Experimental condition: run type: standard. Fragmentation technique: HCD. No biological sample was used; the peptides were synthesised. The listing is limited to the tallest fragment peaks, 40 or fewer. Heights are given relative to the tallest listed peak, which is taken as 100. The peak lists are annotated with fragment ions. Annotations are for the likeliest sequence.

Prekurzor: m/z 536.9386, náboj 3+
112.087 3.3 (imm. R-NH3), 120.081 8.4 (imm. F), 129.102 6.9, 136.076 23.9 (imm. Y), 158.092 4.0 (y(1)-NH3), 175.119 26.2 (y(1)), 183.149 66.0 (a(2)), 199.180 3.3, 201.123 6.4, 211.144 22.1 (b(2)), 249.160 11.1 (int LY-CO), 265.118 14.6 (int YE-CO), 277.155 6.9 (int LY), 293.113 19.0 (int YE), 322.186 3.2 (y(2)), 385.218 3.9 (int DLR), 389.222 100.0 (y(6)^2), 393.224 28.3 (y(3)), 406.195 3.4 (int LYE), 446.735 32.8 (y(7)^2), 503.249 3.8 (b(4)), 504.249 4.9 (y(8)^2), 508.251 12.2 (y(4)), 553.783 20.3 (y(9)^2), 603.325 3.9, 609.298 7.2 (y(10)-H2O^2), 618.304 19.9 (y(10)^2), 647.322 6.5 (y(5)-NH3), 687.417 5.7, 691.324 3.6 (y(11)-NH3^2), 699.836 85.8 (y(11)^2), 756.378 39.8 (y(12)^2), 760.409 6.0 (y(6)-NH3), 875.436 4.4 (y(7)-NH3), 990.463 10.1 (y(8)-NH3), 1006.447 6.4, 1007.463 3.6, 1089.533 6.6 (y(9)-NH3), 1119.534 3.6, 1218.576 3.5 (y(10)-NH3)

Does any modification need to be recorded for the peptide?
No, nothing to report.

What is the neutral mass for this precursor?
1607.794 Da [(m/z − 1.00728) × 3].

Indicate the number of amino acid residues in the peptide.
13 amino acid residues.

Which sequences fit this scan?
PLYEVDDLRDAFR - secure, 99%

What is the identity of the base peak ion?
Peak at m/z 389.222, assigned y(6)^2: the last 6 residues (LRDAFR), charge 2+.

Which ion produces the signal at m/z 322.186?
The ion y(2) gives the peak at m/z 322.186; it corresponds to the last 2 residues (FR), charge 1+.

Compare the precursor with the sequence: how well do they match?
theoretical_mz=536.9387; error=-0.2 ppm.